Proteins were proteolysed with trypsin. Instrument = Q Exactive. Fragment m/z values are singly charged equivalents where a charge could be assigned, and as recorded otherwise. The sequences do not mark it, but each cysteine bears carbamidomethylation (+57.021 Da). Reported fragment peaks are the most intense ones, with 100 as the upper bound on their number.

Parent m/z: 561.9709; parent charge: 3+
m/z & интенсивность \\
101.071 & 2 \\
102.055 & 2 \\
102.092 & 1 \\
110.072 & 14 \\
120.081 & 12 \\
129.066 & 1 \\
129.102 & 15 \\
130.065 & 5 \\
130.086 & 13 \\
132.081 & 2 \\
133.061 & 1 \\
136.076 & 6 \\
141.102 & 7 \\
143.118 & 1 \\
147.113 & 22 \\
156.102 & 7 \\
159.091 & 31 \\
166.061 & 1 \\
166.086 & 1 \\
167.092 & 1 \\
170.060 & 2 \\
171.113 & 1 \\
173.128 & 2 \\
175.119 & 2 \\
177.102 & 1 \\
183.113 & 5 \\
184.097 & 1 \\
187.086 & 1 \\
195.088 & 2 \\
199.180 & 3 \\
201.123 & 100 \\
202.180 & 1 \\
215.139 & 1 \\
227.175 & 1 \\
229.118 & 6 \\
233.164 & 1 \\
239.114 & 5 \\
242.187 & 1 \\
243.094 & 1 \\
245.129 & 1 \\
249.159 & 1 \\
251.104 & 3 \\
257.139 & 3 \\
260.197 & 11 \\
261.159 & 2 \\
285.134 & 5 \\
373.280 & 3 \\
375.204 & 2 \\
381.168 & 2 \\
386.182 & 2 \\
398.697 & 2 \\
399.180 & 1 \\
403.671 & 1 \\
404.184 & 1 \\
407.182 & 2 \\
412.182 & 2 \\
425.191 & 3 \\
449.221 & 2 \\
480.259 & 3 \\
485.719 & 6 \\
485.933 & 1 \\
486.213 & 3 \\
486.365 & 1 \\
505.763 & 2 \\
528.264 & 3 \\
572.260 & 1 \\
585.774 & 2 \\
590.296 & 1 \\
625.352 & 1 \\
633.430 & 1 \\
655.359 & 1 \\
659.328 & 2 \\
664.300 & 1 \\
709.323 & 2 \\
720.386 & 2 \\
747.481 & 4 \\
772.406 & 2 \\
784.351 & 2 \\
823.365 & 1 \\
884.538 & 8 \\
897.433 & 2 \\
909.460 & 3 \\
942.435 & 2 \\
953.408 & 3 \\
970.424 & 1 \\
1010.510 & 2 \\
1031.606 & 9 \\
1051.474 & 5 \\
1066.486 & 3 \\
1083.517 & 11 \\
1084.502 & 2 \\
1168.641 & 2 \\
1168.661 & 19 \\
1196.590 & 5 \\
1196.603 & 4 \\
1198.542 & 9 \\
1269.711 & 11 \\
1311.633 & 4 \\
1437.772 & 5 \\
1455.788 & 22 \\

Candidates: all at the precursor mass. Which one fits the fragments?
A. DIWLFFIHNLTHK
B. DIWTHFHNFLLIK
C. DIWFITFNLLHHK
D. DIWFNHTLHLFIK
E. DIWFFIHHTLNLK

The answer is B. Ion matches (b and y): 5 for A, 15 for B, 4 for C, 6 for D and 6 for E.

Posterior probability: 0.99
Ion assignments: 110.072 = imm(H) | 120.081 = imm(F) | 129.102 = y(1)-H2O | 130.086 = y(1)-NH3 | 147.113 = y(1) | 159.091 = imm(W) | 199.180 = internal-LL-CO | 201.123 = a(2) | 227.175 = internal-LL | 229.118 = b(2) | 233.164 = internal-FL-CO | 239.114 = internal-TH | 242.187 = y(2)-H2O | 257.139 = internal-HF-CO | 260.197 = y(2) | 261.159 = internal-FL | 285.134 = internal-HF | 373.280 = y(3) | 375.204 = internal-NFL | 386.182 = internal-THF | 399.180 = internal-FHN | 407.182 = internal-WTH-H2O | 425.191 = internal-WTH | 485.933 = y(11)+++ | 486.365 = y(4) | 572.260 = internal-WTHF | 633.430 = y(5) | 747.481 = y(6) | 884.538 = y(7) | 1031.606 = y(8) | 1051.474 = b(8) | 1168.661 = y(9) | 1198.542 = b(9) | 1269.711 = y(10) | 1311.633 = b(10) | 1437.772 = y(11)-H2O | 1455.788 = y(11)